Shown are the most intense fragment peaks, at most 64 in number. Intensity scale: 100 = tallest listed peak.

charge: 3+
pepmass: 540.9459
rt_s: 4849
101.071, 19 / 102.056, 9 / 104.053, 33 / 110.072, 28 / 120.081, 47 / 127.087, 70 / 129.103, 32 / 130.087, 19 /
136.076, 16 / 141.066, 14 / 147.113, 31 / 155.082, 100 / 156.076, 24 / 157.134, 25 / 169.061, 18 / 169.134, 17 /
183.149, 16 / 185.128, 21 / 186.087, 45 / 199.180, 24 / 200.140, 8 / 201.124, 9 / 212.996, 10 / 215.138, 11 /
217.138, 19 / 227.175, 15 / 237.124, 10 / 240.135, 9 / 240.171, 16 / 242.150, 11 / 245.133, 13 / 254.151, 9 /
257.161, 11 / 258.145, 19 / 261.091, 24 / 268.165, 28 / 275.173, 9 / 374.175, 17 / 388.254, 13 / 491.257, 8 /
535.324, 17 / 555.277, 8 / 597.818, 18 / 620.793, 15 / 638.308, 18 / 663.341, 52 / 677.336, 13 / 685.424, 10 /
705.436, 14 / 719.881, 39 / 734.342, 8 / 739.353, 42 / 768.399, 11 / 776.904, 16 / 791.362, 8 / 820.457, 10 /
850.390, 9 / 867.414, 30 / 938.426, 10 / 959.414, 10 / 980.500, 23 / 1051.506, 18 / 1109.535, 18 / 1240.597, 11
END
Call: GPILMELQTYRYH, probability 99%
Elemental formula: C74H113N19O20S
Error: +1.8 ppm
Explained intensity: 42%
Bond coverage: 9 of 12
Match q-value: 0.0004
Protein: Pyruvate dehydrogenase E1 component subunit alpha, somatic form, mitochondrial (Pdha1, P35486)
Position in protein: 278-290
Organism: Mus musculus
Peptide ends: one end was not made by the enzyme
Residues whose order the peaks leave open: G1-P2, Y10-Y12
Interpreted peaks: 156.08 is y1; 638.31 is y4; 739.35 is y5; 867.41 is y6; 980.50 is y7; 1109.54 is y8; 555.28 is y8++; 1240.60 is y9; 620.79 is y9++; 677.34 is y10++; 155.08 is b2; 268.17 is b3; 850.39 is y6-NH3; 127.09 is a2; 240.17 is a3; 374.18 is int. LME; 101.07 is Q immonium; 102.06 is E immonium; 104.05 is M immonium; 110.07 is H immonium; 136.08 is Y immonium

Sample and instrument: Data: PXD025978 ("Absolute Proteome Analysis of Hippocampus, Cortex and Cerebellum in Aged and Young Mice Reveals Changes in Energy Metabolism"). Species of origin: Mus musculus. Cleavage enzyme: trypsin. Instrument: Q Exactive HF (fragmentation by HCD).